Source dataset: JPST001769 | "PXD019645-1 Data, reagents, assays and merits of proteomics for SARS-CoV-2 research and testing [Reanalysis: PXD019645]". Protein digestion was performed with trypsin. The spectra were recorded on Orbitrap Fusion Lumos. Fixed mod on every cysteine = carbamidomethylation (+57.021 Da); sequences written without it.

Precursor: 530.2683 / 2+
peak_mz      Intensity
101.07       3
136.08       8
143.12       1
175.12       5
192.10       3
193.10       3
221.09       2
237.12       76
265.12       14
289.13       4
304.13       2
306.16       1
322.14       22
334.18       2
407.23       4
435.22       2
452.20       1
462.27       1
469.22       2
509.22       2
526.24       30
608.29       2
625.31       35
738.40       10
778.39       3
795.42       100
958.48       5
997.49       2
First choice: TYGLVGYMR
Estimated confidence: 99%
Modified residues: none; Monoisotopic mass: 1058.5219 Da; Mass error: +0.1 ppm; Explained intensity: 97%; Residues the ladder does not order: none
Fragment annotation: Imm-Y 136.08, y1 175.12, internal-YG-CO 193.10, internal-YG 221.09, a2 237.12, b2 265.12, y2-NH3 289.13, b3-H2O 304.13, y2 306.16, b3 322.14, internal-YGL 334.18, a4 407.23, b4 435.22, y3-NH3 452.20, y3 469.22, y4-NH3 509.22, y4 526.24, y5-NH3 608.29, y5 625.31, y6 738.40, y7-NH3 778.39, y7 795.42, y8 958.48